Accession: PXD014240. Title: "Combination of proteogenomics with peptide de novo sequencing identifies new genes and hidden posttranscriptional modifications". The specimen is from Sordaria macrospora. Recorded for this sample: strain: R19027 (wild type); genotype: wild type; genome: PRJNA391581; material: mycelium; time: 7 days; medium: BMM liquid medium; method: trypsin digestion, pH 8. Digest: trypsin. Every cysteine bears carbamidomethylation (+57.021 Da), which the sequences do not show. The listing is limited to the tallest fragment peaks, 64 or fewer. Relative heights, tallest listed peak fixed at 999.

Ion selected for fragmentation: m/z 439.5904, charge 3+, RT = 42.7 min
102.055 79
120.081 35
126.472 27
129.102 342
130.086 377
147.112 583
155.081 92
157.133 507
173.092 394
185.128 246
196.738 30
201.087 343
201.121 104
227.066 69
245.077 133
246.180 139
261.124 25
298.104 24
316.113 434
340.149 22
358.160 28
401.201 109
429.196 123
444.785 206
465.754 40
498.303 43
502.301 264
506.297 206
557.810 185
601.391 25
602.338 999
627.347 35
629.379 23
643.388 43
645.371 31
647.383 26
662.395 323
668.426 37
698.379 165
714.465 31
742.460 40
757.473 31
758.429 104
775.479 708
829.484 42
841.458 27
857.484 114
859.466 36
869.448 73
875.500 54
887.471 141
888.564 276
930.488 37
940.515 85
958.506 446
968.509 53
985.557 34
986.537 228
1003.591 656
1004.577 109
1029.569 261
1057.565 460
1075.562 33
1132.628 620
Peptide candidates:
1. IAEDIIRPYVK, probability 99%
Mods: none
Theoretical neutral mass: 1315.7500 Da
Mass error: -0.5 ppm
Bond coverage: 9 of 10
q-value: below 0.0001
From protein: Aspartokinase (SMACR_04468, A0A8S8ZZG5)
Assigned peaks:
| m/z | ion |
|---|---|
| 147.11 | y1 +K |
| 246.18 | y2 +V |
| 506.30 | y4 +PY |
| 662.40 | y5 +R |
| 775.48 | y6 +I |
| 888.56 | y7 +I |
| 444.79 | y7++ |
| 1003.59 | y8 +D |
| 502.30 | y8++ |
| 1132.63 | y9 +E |
| 602.34 | y10++ +A |
| 185.13 | b2 +IA |
| 429.20 | b4 +ED |
| 129.10 | y1-H2O |
| 130.09 | y1-NH3 |
| 645.37 | y5-NH3 |
| 557.81 | y9-H2O++ |
| 157.13 | a2 |
| 401.20 | a4 |
| 173.09 | internal AE-CO |
| 201.09 | internal AE |
| 227.07 | internal ED-H2O |
| 245.08 | internal ED |
| 261.12 | internal PY |
| 298.10 | internal AED-H2O |
| 316.11 | internal AED |
| 340.15 | internal EDI-H2O |
| 358.16 | internal EDI |
| 498.30 | internal DIIR |
| 102.06 | imm. E |